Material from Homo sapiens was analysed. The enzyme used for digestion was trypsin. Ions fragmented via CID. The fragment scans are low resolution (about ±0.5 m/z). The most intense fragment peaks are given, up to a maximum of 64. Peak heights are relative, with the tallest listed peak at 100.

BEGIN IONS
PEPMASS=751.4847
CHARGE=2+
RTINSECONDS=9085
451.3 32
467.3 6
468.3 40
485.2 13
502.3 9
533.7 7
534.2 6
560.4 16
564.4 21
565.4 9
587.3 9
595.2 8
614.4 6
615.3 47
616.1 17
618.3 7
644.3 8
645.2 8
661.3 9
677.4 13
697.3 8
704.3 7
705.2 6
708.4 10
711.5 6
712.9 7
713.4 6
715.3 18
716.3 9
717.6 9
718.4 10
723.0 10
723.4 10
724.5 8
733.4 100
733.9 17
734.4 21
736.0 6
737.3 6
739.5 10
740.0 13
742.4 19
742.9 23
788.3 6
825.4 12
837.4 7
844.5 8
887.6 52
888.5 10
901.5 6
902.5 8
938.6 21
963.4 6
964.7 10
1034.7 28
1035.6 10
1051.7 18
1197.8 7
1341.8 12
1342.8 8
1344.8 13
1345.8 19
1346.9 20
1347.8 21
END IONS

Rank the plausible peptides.
[TMTpro]-YFPLLLK[TMTpro]
Chance of being right: 99%

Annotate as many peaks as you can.
451.3,y1+
468.3,b1+
564.4,y2+
565.4,y2+ M+1
587.3,a2+
615.3,b2+
677.4,y3+
742.4,parent-H2O++
825.4,b4+
887.6,y5+
888.5,y5+ M+1
938.6,b5+
1034.7,y6+
1035.6,y6+ M+1
1051.7,b6+